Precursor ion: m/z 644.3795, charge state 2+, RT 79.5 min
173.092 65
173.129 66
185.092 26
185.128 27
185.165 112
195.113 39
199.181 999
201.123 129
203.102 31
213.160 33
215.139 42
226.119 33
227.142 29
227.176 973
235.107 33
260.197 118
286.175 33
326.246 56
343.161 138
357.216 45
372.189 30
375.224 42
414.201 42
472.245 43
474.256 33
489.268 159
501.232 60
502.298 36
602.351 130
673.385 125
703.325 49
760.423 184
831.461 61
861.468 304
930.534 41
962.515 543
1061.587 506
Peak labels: y2 +IK (260.197), y3 +D (375.224), y4 +N (489.268), y5 +L (602.351), y6 +A (673.385), y7 +S (760.423), y8 +T (861.468), y9 +T (962.515), y10 +V (1061.587), b2 +IL (227.176), b3 +V (326.246), y3-H2O (357.216), y4-NH3 (472.245), a2 (199.181), internal-VT-CO (173.129), internal-TT-H2O (185.092), internal-AL (185.128), internal-LV-CO (185.165), internal-VT (201.123), internal-TT (203.102), internal-LV (213.160), internal-LND (343.161), internal-ALND (414.201)
Match: ILVTTSALNDIK - 99%
Molecular formula: C57H102N14O19 | Error: -0.1 ppm | Intensity explained: 89% | Cleavages seen: 9 of 11 | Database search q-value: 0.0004 | Order not shown by the fragments: I11-K12

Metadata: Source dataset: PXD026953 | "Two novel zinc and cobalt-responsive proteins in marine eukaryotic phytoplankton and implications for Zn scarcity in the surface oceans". Digestion: trypsin. Mass spectrometer used: Q Exactive.